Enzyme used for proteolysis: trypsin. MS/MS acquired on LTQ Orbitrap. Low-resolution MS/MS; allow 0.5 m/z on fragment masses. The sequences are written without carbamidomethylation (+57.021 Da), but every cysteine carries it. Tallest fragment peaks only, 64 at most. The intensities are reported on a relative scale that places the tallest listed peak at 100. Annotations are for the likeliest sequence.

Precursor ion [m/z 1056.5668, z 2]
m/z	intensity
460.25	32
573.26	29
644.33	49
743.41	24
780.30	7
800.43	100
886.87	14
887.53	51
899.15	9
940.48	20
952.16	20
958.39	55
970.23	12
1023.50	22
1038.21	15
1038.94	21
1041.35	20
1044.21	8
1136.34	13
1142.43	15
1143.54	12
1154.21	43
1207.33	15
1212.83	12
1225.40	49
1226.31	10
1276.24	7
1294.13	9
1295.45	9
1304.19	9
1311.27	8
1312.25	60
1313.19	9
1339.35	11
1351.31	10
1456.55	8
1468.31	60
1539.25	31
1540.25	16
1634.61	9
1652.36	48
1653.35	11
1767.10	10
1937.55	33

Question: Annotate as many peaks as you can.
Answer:
y_4+	460.25
y_5+	573.26
y_6+	644.33
y_7+	743.41
y_8+	800.43
y_9+	887.53
y_10+	958.39
y_12+	1142.43
y_16+	1456.55
b_9+	899.15
b_10+	970.23
b_11+	1041.35
b_12+	1154.21
b_13+	1225.40
b_14+	1312.25
y_10-H2O+	940.48
b_8-H2O+	780.30
b_10-H2O+	952.16
b_11-H2O+	1023.50
b_12-H2O+	1136.34
b_13-H2O+	1207.33
b_14-NH3+	1295.45
b_18-H2O+	1634.61
y_12+ 13C	1143.54
b_13+ 13C	1226.31
b_14+ 13C	1313.19

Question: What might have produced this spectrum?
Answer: DQLADIAATAALASGVALDAVR
Match confidence: 99%

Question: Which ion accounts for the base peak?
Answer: The annotation at m/z 800.43 is y_8+, which stands for the last 8 residues (GVALDAVR), charge 1+.